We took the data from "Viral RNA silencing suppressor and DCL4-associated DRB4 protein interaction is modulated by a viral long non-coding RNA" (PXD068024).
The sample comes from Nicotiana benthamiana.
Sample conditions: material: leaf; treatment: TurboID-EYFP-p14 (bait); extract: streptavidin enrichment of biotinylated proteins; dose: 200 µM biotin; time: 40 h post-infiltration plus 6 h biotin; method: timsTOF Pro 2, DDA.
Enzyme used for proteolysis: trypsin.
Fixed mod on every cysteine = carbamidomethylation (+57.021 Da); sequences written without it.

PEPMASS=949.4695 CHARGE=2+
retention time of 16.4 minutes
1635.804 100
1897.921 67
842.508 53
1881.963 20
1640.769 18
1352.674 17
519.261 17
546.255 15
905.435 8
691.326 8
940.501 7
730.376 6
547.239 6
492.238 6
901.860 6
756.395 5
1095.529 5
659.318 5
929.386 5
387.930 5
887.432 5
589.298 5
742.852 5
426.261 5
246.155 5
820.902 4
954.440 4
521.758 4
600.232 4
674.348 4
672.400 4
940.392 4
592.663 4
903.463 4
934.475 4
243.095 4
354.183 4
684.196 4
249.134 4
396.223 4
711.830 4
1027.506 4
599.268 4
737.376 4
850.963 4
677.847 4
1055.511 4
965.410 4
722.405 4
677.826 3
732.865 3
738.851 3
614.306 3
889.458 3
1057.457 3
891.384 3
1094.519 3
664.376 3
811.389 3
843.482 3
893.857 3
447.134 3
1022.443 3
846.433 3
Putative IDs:
1. YVPGEPISPNNPNEGSVK: 0.90
Mods: none
Molecular formula: C83H128N22O29
Theoretical neutral mass: 1896.9218 Da
Intensity explained: 43%
Bond coverage: 5 of 17
What each peak is: 1635.804 y16, 1897.921 precursor, 1352.674 y13, 519.261 y10-H2O^2, 546.255 b5, 730.376 y7, 756.395 b7, 1055.511 y10, 732.865 y14-NH3^2